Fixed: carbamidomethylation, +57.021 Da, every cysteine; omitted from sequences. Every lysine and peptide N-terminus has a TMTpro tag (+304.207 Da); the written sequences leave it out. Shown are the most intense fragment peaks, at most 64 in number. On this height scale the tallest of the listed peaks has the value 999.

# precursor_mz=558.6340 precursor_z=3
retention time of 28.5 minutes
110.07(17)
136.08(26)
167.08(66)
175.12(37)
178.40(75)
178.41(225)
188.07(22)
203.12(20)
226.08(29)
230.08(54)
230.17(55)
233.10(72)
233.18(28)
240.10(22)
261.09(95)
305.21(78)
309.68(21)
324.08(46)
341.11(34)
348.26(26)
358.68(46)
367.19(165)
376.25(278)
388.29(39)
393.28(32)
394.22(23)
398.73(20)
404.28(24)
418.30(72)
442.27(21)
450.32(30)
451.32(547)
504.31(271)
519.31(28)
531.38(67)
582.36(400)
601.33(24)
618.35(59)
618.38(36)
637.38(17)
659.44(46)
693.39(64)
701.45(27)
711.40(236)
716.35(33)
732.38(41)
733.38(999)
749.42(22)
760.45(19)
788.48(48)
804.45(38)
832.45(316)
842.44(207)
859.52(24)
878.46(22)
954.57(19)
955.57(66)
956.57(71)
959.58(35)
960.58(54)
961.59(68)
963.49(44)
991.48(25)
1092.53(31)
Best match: AQNDVMEMK
Reliability: 0.99
Formula: C58[13C]14H122N14[15N]4O22S2
Calculated monoisotopic mass: 1672.8774 Da
Intensity explained: 67%
Cleavages seen: 8 of 8
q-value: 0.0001
From protein: B-cell receptor-associated protein 29 (BCAP29, Q9UHQ4)
Location: 201-209
Taxon: Homo sapiens
Observed mass: 1672.880 Da
Order not shown by the fragments: none
Peak labels:
- y1, 451.32
- y2, 582.36
- y3, 711.40
- y4, 842.44
- b1, 376.25
- b2, 504.31
- b3, 618.35
- b4, 733.38
- b5, 832.45
- b6, 963.49
- b7, 1092.53
- y3-H2O, 693.39
- b3-NH3, 601.33
- b4-NH3, 716.35
- a1, 348.26
- a5, 804.45
- internal ND, 230.08
- internal ME-CO, 233.10
- internal ME, 261.09
- tag ion, 305.21

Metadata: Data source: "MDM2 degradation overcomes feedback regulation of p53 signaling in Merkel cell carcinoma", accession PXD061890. Biological source: Homo sapiens. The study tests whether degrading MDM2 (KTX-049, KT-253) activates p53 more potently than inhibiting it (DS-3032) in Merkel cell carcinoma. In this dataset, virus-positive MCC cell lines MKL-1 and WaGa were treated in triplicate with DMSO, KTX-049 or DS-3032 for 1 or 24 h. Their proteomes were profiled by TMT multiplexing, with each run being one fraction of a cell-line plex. Enzyme used for proteolysis: trypsin. Fragmentation was carried out by HCD, with Orbitrap Fusion Lumos as the instrument.